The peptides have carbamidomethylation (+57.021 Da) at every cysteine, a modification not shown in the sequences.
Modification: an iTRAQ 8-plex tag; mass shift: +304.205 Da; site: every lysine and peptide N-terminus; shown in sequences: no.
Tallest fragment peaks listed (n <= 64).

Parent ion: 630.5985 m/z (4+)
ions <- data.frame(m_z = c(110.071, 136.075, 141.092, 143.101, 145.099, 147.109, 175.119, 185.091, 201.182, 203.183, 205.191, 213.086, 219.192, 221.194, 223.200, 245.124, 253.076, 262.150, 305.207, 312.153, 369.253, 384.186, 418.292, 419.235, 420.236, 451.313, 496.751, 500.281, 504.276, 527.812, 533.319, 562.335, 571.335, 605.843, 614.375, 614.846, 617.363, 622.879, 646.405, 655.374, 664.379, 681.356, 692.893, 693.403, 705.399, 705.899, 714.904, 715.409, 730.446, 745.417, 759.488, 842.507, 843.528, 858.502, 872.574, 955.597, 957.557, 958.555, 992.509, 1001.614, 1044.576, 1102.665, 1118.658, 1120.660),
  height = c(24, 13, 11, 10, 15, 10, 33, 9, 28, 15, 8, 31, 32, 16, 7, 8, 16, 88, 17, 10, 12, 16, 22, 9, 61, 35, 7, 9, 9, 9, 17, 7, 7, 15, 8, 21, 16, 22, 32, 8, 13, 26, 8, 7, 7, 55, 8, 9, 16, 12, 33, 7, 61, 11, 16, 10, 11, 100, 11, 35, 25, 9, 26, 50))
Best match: KSTESSVTVPDVPSIHDL (very high, 99%)
PTMs: only the fixed ones
Monoisotopic mass: 2518.3740 Da
Precursor mass error: -3.6 ppm
Matched intensity: 20%
Bonds covered: 9 of 17
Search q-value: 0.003
Precursor neutral mass: 2518.365 Da
Termini: one end was not made by the enzyme
Fragment annotation: {"b8-H2O++": 705.899, "y6+": 681.356, "imm. H": 110.071, "b6++": 614.846, "intact tag": 305.207, "y3+": 384.186, "b6-H2O++": 605.843, "b7++": 664.379, "b1++": 369.253, "y9+": 992.509, "b8++ iso1": 715.409, "b4++": 527.812, "b7-H2O++": 655.374, "b8++": 714.904, "y9++": 496.751, "b5-H2O++": 562.335, "b5++": 571.335}

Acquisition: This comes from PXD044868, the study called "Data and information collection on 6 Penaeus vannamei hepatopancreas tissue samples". Sample origin: Penaeus vannamei. Proteolysis: trypsin. The measurements were made on Q Exactive HF.